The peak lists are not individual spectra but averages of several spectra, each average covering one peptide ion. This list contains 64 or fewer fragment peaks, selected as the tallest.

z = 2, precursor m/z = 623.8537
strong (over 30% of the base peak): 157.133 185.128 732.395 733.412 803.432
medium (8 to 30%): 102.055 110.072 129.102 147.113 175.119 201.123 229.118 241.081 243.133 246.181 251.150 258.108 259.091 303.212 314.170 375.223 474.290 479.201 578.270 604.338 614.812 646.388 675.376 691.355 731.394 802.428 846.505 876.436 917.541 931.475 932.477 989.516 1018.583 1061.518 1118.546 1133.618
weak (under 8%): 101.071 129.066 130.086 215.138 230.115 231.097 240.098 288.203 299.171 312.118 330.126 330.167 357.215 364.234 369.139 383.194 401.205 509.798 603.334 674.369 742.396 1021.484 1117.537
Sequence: IDTALSTIEKR (confidence 99%)
Molecular formula: C53H95N15O19; Intensity explained: 22%; Order taken from the database: T7-E9
Fragment matches: immonium E (102.06), y1+ (175.12), a2+ (201.12), b2+ (229.12), y2+ (303.21), b3+ (330.17), b4-H2O+ (383.19), b4+ (401.21), y9++ (509.80), y5+ (646.39), y6+ (733.41), y7+ (846.51), y8+ (917.54), y9+ (1018.58), y10+ (1133.62)

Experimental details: The specimen is from Escherichia coli. The technique used to fragment the peptides was HCD.